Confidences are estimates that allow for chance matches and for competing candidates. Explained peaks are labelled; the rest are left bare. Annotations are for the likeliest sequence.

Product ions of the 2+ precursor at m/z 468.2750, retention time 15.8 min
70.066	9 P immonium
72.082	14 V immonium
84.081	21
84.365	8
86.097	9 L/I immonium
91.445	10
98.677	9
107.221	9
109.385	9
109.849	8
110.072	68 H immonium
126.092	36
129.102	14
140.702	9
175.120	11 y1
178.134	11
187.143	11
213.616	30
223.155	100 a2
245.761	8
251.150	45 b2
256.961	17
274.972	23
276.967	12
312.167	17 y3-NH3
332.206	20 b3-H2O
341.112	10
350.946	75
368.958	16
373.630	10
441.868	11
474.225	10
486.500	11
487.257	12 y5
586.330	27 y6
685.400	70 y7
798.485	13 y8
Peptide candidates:
* HIVVGTPGR [99%]
PTMs: none
Formula: C41H70N14O11
Calculated mass: 934.5348 Da
Matched intensity: 52%
Bond coverage: 5 of 8
Observed mass: 934.535 Da

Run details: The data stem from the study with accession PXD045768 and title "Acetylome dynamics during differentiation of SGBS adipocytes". organism=Homo sapiens. The digest was prepared with trypsin. Source instrument: Q Exactive HF.